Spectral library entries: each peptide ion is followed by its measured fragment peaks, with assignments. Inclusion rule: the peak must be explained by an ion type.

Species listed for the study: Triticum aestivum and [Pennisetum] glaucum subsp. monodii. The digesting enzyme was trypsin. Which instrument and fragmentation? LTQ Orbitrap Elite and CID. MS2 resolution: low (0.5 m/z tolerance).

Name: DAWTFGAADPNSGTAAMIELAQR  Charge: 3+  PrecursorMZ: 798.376
374.30|27 (y3)
456.19|19 (b4-H2O)
487.25|21 (y4)
616.40|69 (y5)
729.60|62 (y6)
749.37|21 (b7)
767.30|20 (b16++)
820.38|22 (b8)
823.13|37 (y16++)
860.52|38 (y7)
887.38|100 (y18++)
931.54|22 (y8)
935.36|27 (b9)
960.64|66 (y19++)
1045.98|27 (b21++)
Estimated probability: 99%

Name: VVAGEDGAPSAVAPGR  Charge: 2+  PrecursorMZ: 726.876
329.35|39 (y3)
400.39|25 (y4)
499.47|10 (y5 or y11++)
570.47|11 (y6)
571.37|9 (b6)
600.40|11 (a7)
627.91|15 (y14++)
699.41|16 (b8)
754.51|100 (y8)
755.45|30 (y8 isotope)
883.58|14 (b10)
1035.65|8 (b12-H2O)
1053.64|24 (b12)
1124.72|17 (b13)
Estimated probability: 99%

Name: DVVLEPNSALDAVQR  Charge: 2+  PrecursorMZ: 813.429
314.12|13 (b3)
402.27|3 (y3)
427.27|6 (b4)
473.18|5 (y4)
528.33|7 (a5)
536.24|15 (y10++)
556.31|12 (b5)
557.31|3 (b5 isotope)
588.30|7 (y5)
589.39|2 (y5 isotope)
600.33|2 (y11++)
657.02|8 (y12++)
701.40|8 (y6)
702.56|4 (y6 isotope)
706.57|12 (y13++)
772.48|5 (y7)
773.58|2 (y7 isotope)
854.55|3 (b8)
859.44|5 (y8)
908.37|3 (b9-NH3)
925.48|2 (b9)
1038.50|3 (b10)
1039.55|2 (b10 isotope)
1052.55|2 (y10-H2O)
1053.54|4 (y10-NH3)
1054.68|3 (y10-NH3 isotope)
1070.55|100 (y10)
1071.54|43 (y10 isotope)
1181.61|2 (y11-H2O)
1199.62|19 (y11)
1200.65|9 (y11 isotope)
1224.55|2 (b12)
1312.58|4 (y12)
1323.56|3 (b13)
Estimated probability: 99%

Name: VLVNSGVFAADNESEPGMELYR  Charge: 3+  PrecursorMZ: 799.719
433.36|32 (y3-H2O or y7++)
451.19|5 (y3)
580.35|11 (y4)
659.25|13 (b13++)
669.54|12 (b7)
768.51|12 (y6)
769.49|5 (y6 isotope)
816.45|4 (b8)
865.42|100 (y7)
866.46|28 (y7 isotope)
870.54|6 (b9-NH3)
887.62|5 (b9)
958.54|9 (b10)
959.48|5 (b10 isotope)
994.55|6 (y8)
1063.53|3 (y9-H2O)
1081.69|8 (y9)
1082.71|5 (y9 isotope)
1316.69|3 (b13)
1532.69|9 (b15)
1533.70|6 (b15 isotope)
Estimated probability: 99%

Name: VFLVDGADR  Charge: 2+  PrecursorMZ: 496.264
175.21|6 (y1)
247.04|48 (b2)
272.20|4 (y2-H2O)
360.23|45 (b3)
373.19|11 (y7++)
418.18|18 (y4)
431.41|18 (a4)
446.98|10 (y8++)
459.37|20 (b4)
460.48|5 (b4 isotope)
533.30|66 (y5)
534.22|17 (y5 isotope)
574.42|14 (b5)
631.51|3 (b6)
632.40|81 (y6)
633.43|23 (y6 isotope)
745.49|100 (y7)
746.48|30 (y7 isotope)
Estimated probability: 99%